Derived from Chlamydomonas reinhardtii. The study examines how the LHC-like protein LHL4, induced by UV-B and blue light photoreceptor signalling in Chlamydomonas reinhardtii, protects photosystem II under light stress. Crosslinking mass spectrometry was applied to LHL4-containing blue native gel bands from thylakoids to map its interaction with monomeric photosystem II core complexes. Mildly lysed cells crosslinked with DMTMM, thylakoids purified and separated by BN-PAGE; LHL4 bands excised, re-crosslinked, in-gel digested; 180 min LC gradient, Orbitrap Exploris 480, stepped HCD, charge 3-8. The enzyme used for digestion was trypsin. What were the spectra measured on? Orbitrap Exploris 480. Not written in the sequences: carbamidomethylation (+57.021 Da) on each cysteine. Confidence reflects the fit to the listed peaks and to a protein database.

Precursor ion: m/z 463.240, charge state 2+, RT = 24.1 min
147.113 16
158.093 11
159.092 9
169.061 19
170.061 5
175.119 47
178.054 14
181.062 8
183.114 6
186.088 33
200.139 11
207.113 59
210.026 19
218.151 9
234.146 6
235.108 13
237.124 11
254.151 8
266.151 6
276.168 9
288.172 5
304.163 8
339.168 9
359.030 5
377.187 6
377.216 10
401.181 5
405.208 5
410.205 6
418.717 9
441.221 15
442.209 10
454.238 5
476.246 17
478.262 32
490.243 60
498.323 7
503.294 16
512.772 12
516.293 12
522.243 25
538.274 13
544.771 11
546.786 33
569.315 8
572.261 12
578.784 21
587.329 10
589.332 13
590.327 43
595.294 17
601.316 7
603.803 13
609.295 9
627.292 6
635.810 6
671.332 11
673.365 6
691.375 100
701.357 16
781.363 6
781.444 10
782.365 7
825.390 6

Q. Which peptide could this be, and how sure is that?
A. AYTSTNLR
Confidence: 0.98
Other candidates: none in contention

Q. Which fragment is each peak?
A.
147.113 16 ?
158.093 11 y1-NH3
159.092 9 ?
169.061 19 ?
170.061 5 ?
175.119 47 y1
178.054 14 ?
181.062 8 ?
183.114 6 ?
186.088 33 ?
200.139 11 ?
207.113 59 a2
210.026 19 ?
218.151 9 ?
234.146 6 ?
235.108 13 b2
237.124 11 ?
254.151 8 ?
266.151 6 ?
276.168 9 ?
288.172 5 ?
304.163 8 ?
339.168 9 ?
359.030 5 ?
377.187 6 ?
377.216 10 ?
401.181 5 ?
405.208 5 ?
410.205 6 ?
418.717 9 y7-H2O++
441.221 15 ?
442.209 10 ?
454.238 5 parent-H2O++
476.246 17 ?
478.262 32 ?
490.243 60 ?
498.323 7 ?
503.294 16 y4
512.772 12 ?
516.293 12 ?
522.243 25 ?
538.274 13 ?
544.771 11 ?
546.786 33 ?
569.315 8 ?
572.261 12 ?
578.784 21 ?
587.329 10 ?
589.332 13 ?
590.327 43 y5
595.294 17 ?
601.316 7 ?
603.803 13 ?
609.295 9 ?
627.292 6 ?
635.810 6 ?
671.332 11 ?
673.365 6 y6-H2O
691.375 100 y6
701.357 16 ?
781.363 6 ?
781.444 10 ?
782.365 7 ?
825.390 6 ?

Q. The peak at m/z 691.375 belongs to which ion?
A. It is y6 at m/z 691.375: the last 6 residues (TSTNLR), charge 1+.